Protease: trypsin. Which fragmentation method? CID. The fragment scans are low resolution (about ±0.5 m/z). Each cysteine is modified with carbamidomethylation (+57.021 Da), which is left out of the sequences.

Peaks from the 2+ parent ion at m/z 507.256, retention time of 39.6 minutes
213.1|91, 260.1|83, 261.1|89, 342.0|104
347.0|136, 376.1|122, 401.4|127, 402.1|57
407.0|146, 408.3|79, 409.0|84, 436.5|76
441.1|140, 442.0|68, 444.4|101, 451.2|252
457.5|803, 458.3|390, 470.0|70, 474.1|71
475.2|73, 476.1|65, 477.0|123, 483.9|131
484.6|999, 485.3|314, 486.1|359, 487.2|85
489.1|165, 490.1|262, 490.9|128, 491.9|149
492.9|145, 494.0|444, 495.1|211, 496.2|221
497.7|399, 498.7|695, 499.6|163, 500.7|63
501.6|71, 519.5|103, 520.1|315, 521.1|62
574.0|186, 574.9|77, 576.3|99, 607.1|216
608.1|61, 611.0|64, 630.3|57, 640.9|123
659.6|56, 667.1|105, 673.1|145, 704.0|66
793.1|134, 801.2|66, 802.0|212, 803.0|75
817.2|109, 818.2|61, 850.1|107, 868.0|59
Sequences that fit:
1. YGGELFTAR	0.98
Modified residues: none; Elemental formula: C46H68N12O14; Calculated mass: 1012.4978 Da; Bonds covered: 5 of 8; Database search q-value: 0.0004; Neutral mass: 1012.497 Da
Fragment assignments: y4 494.0 | b5 520.1 | y5 607.1 | b4 407.0 | y3 347.0 | y7 793.1 | y4-17 477.0 | y8 850.1 | b6 667.1 | b5 M+1 521.1 | y5 M+1 608.1